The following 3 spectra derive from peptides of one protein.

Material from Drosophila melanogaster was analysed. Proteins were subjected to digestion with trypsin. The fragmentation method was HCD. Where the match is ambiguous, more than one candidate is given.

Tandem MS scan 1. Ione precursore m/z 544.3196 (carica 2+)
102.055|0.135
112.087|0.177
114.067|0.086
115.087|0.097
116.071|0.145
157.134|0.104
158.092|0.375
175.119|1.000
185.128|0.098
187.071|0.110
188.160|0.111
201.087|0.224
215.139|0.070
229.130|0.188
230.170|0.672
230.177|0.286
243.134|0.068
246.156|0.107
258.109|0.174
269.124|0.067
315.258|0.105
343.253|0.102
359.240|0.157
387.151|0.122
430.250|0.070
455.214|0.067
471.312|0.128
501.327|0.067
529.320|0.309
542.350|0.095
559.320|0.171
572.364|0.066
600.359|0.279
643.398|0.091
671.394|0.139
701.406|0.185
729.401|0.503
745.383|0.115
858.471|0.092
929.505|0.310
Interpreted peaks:
  175.119 y1
  230.170 tag ion
  729.401 b5
  158.092 y1-NH3
  529.320 b3
  600.359 b4
  201.087 int. EA
  229.130 y2-NH3
  701.406 a5
  112.087 immonium R-NH3
  258.109 int. GEA
  559.320 y5
  359.240 y3
  102.055 immonium E
  387.151 int. GEAE
  745.383 y7
  187.071 int. GE
  246.156 y2
  315.258 a1
  157.134 int. IA-CO
  343.253 b1
  185.128 int. IA
  215.139 int. EI-CO
  243.134 int. EI
  501.327 a3
  572.364 a4
Assignment: [TMT6plex]-LGEAEIAR (0.99)

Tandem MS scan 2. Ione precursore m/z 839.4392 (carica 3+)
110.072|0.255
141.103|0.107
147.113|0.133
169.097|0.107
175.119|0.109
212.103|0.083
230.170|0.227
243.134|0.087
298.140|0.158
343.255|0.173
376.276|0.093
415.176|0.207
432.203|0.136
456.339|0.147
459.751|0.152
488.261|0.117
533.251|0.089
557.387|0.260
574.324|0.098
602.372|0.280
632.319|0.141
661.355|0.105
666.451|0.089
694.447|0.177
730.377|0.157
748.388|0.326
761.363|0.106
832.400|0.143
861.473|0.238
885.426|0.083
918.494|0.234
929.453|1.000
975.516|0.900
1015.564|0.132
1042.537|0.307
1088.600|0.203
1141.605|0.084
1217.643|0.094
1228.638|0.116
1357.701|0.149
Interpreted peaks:
  929.453 y8
  975.516 b8
  748.388 b5
  1042.537 y9
  861.473 b6
  918.494 b7
  230.170 tag ion
  415.176 y3-NH3
  1088.600 b9
  343.255 b1
  298.140 int. PAE
  730.377 b5-H2O
  1357.701 b12-H2O
  832.400 y7
  632.319 y5
  432.203 y3
  1228.638 y11
  175.119 y1
  141.103 int. PA-CO
  169.097 int. PA
  761.363 y6
  661.355 b4
  574.324 b3
  1217.643 b10
  533.251 y4
  243.134 int. LE
  1141.605 y10
Assignment: [TMT6plex]-LAC[Carbamidomethyl]SSLGGLEASVLPAEVTPC[Carbamidomethyl]R (0.99)

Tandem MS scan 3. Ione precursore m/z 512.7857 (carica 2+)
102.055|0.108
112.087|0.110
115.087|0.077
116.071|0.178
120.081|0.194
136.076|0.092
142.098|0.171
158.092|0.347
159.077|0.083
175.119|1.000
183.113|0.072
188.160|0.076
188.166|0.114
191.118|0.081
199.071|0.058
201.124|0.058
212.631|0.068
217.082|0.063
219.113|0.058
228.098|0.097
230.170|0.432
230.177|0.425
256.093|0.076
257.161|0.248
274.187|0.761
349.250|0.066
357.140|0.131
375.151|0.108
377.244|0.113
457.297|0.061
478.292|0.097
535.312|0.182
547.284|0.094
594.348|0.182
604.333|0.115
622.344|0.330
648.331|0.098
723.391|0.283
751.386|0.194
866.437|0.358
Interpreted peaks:
  175.119 y1
  274.187 y2
  230.170 tag ion
  158.092 y1-NH3
  622.344 b4
  723.391 a5
  257.161 y2-NH3
  751.386 b5
  120.081 immonium F
  535.312 b3
  594.348 a4
  604.333 b4-H2O
  377.244 b1
  112.087 immonium R-NH3
  102.055 immonium E
  375.151 int. TGSE
  648.331 y6
  478.292 b2
  547.284 y5
  159.077 int. TG
  349.250 a1
  217.082 int. SE
  199.071 int. SE-H2O
Assignment: [TMT6plex]-FTGSEVR (0.99)

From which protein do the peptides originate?
Mitochondrial-processing peptidase subunit beta (UQCR-C1, Q9VFF0).

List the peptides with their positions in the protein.
LGEAEIAR (149-156), LACSSLGGLEASVLPAEVTPCR (238-259), FTGSEVR (260-266).

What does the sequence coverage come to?
In residues: 37 of 470, or 8%.